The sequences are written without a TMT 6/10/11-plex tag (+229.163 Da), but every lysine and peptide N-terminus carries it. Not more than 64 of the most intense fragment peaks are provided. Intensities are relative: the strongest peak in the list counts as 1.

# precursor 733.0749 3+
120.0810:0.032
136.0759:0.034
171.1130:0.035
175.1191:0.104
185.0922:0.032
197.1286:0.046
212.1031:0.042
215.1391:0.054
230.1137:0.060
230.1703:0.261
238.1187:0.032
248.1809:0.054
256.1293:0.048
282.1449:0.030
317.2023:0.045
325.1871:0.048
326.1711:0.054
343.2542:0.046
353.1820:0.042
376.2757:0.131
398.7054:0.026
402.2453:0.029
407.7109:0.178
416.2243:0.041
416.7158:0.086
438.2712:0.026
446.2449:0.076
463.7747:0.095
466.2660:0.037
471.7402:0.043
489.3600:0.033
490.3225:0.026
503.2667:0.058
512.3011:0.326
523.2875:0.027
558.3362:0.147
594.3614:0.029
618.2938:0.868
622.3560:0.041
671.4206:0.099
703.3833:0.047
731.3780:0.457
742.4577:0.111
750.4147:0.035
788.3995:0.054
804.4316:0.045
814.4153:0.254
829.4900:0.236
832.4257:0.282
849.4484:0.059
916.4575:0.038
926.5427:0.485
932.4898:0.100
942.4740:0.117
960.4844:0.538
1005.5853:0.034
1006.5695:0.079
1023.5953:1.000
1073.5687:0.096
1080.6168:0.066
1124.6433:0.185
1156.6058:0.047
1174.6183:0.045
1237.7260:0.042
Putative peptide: SEGDLTQITPPSALGVQVR (0.99)
Elemental formula: C92[13C]4H162N25[15N]O32
Share of listed intensity explained: 85%
Protein match: 2-hydroxyacyl-CoA lyase (Hacl, Q7K3B7)
Position in protein: 489-507
Organism: Drosophila melanogaster
Fragment matches:
120.0810:0.032 "?"
136.0759:0.034 "?"
171.1130:0.035 "int. LG"
175.1191:0.104 "y(1)+"
185.0922:0.032 "int. PS"
197.1286:0.046 "int. LT-H2O"
212.1031:0.042 "int. TQ-H2O"
215.1391:0.054 "int. LT"
230.1137:0.060 "int. TQ"
230.1703:0.261 "intact tag"
238.1187:0.032 "int. PSA-H2O"
248.1809:0.054 "?"
256.1293:0.048 "int. PSA"
282.1449:0.030 "int. PPS"
317.2023:0.045 "b(1)+"
325.1871:0.048 "?"
326.1711:0.054 "?"
343.2542:0.046 "?"
353.1820:0.042 "int. PPSA"
376.2757:0.131 "?"
398.7054:0.026 "?"
402.2453:0.029 "y(3)+"
407.7109:0.178 "?"
416.2243:0.041 "?"
416.7158:0.086 "?"
438.2712:0.026 "?"
446.2449:0.076 "b(2)+"
463.7747:0.095 "y(9)++"
466.2660:0.037 "int. PPSAL"
471.7402:0.043 "?"
489.3600:0.033 "?"
490.3225:0.026 "?"
503.2667:0.058 "b(3)+"
512.3011:0.326 "y(10)++"
523.2875:0.027 "int. PPSALG"
558.3362:0.147 "y(5)+"
594.3614:0.029 "?"
618.2938:0.868 "b(4)+"
622.3560:0.041 "?"
671.4206:0.099 "y(6)+"
703.3833:0.047 "a(5)+"
731.3780:0.457 "b(5)+"
742.4577:0.111 "y(7)+"
750.4147:0.035 "?"
788.3995:0.054 "?"
804.4316:0.045 "a(6)+"
814.4153:0.254 "b(6)-H2O+"
829.4900:0.236 "y(8)+"
832.4257:0.282 "b(6)+"
849.4484:0.059 "?"
916.4575:0.038 "?"
926.5427:0.485 "y(9)+"
932.4898:0.100 "y(18)-NH3++"
942.4740:0.117 "b(7)-H2O+"
960.4844:0.538 "b(7)+"
1005.5853:0.034 "y(10)-H2O+"
1006.5695:0.079 "y(10)-NH3+"
1023.5953:1.000 "y(10)+"
1073.5687:0.096 "b(8)+"
1080.6168:0.066 "?"
1124.6433:0.185 "y(11)+"
1156.6058:0.047 "b(9)-H2O+"
1174.6183:0.045 "b(9)+"
1237.7260:0.042 "y(12)+"

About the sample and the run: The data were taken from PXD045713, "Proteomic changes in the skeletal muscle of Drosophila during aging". Organism: Drosophila melanogaster. The study asks how the skeletal muscle proteome of Drosophila changes with age, as part of work on the ubiquitin-conjugating enzyme UBE2D/eff in proteostasis. Thoraces from young (1-week) and old (8-week) male w1118 flies (5 biological replicates each) were TMT-labelled, pooled and fractionated, so every run holds all samples. The sample: run type: fraction series; strain: w1118; material: thorax (skeletal muscle), male; mixed conditions: age 1 week and 8 weeks; fraction: 15. Proteins were digested with trypsin. The spectra come from Orbitrap Fusion, and fragmentation was by HCD.